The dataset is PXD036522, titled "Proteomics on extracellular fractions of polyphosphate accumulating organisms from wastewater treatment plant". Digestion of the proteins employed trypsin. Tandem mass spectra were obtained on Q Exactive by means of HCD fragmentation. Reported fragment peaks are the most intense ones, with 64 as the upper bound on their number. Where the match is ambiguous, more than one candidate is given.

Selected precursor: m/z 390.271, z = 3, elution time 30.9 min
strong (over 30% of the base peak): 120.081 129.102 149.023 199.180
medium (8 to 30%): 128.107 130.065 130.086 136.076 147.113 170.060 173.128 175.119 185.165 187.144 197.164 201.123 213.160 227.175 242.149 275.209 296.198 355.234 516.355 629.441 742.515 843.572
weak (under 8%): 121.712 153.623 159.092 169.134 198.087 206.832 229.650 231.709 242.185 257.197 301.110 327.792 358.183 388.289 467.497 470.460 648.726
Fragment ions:
147.113 → y1
275.209 → y2
388.289 → y3
516.355 → y5
629.441 → y6
742.515 → y7
843.572 → y8
227.175 → b2
129.102 → y1-H2O
130.086 → y1-NH3
257.197 → y2-H2O
199.180 → a2
242.149 → LGA internal
355.234 → LLGA internal
Candidate: ILVTLLGALKK
P(correct): 0.50
Also possible: IIVTLLGALKK [0.50]
Mass alone cannot separate the I and L versions.